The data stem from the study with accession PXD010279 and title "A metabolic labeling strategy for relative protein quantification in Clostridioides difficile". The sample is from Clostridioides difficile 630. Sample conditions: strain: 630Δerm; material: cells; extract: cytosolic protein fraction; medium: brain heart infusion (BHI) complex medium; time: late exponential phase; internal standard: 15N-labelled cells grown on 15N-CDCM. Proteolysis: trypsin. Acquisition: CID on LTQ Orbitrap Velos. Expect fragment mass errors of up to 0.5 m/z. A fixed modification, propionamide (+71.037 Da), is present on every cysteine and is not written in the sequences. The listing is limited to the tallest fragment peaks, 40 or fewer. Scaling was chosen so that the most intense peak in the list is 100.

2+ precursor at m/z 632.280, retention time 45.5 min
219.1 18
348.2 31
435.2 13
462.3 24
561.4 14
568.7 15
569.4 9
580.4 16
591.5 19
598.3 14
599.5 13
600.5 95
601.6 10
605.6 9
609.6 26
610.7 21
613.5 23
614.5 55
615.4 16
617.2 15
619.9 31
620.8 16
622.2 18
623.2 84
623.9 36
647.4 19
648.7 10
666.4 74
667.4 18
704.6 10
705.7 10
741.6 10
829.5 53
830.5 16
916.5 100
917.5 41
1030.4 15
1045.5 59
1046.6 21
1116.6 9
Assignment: M[Oxidation]AESYGFDISK - 99%
Molecular formula: C55H82N12O20S; Calculated monoisotopic mass: 1262.5489 Da; Explained intensity: 51%; Protein: Formate acetyltransferase (plfB, Q189V5); Position in protein: 225-235; Order taken from the database: G6-F7, D8-I9, S10-K11
Fragment ions:
m/z 219.1: b(2)
m/z 348.2: b(3)
m/z 435.2: b(4)
m/z 462.3: y(4)
m/z 580.4: b(5)-H2O
m/z 598.3: b(5)
m/z 623.2: p-H2O++
m/z 666.4: y(6)
m/z 667.4: y(6) 13C
m/z 829.5: y(7)
m/z 830.5: y(7) 13C
m/z 916.5: y(8)
m/z 1030.4: b(9)
m/z 1045.5: y(9)
m/z 1046.6: y(9) 13C
m/z 1116.6: y(10)